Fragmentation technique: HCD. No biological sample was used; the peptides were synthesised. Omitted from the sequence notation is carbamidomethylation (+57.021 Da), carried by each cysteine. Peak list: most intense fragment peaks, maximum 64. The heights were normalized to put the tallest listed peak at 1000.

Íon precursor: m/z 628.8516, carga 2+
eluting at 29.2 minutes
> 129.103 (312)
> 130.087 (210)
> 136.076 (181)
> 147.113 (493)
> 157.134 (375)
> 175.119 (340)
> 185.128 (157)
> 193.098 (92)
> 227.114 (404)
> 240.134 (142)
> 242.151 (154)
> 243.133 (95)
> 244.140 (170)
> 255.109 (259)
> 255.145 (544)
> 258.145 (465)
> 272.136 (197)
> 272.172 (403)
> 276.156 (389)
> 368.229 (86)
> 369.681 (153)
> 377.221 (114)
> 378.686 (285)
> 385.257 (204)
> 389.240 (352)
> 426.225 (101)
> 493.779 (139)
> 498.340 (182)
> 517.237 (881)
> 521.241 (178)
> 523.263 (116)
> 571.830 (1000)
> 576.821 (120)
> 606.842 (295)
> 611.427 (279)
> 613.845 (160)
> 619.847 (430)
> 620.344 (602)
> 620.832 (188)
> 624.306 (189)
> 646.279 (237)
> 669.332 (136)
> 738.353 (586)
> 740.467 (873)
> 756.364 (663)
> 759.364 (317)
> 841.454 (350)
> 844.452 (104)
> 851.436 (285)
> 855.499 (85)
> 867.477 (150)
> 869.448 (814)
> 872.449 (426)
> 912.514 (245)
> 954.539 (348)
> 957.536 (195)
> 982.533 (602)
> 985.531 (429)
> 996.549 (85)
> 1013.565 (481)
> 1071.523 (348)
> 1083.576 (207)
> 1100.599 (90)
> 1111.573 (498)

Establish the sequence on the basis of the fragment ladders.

Precursor m/z 628.8516 at 2+ works out to 1255.689 Da neutral mass.

Here is the y series, read from the C-terminus and starting from water plus a proton (19.018):
y1 175.119: +156.101 = R
y2 272.172: +97.053 = P
y3 385.257: +113.085 = L/I
y4 498.340: +113.083 = L/I
y5 611.427: +113.087 = L/I
y6 740.467: +129.040 = E
y7 855.499: +115.032 = D
y8 912.514: +57.015 = G
y9 1013.565: +101.051 = T
Difference between MH+ and the last y ion: 243.13 = a gap, perhaps D + K, or R + S

The b ions, taken from the N-terminus, build up from a proton (1.007):
b2 244.140: +243.133 = a gap, perhaps D + K, or R + S
b? 517.237: +273.097 = a gap, perhaps C(+57.02) + L/I, or S + W
b? 646.279: +129.042 = E
b? 759.364: +113.085 = L/I
b? 872.449: +113.085 = L/I
b? 985.531: +113.082 = L/I
The gap from the last b ion to the whole peptide (MH+, less water) is 253.15, which corresponds to a gap, perhaps P + R

Result: [243.133]TGDELLLPR, incomplete where a mass is shown. Read L as L or I.

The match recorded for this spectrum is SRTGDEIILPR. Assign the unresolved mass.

243.133 Da is SR, whose residues add up to 243.133.
Its calculated mass is 1255.688 Da, and the precursor gives 1255.689.

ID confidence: 0.99
Labelled peaks: y1 at 175.119 | y2 at 272.172 | y3 at 385.257 | y4 at 498.340 | y5 at 611.427 | y6 at 740.467 | y7 at 855.499 | y8 at 912.514 | y9 at 1013.565 | b2 at 244.140 | b5 at 517.237 | b6 at 646.279 | b7 at 759.364 | b8 at 872.449 | b9 at 985.531 | y2-17 at 255.145 | y3-17 at 368.229 | y10-17^2 at 576.821 | b2-17 at 227.114 | a8 at 844.452 | a9 at 957.536 | p-18^2 at 619.847 | p-17^2 at 620.344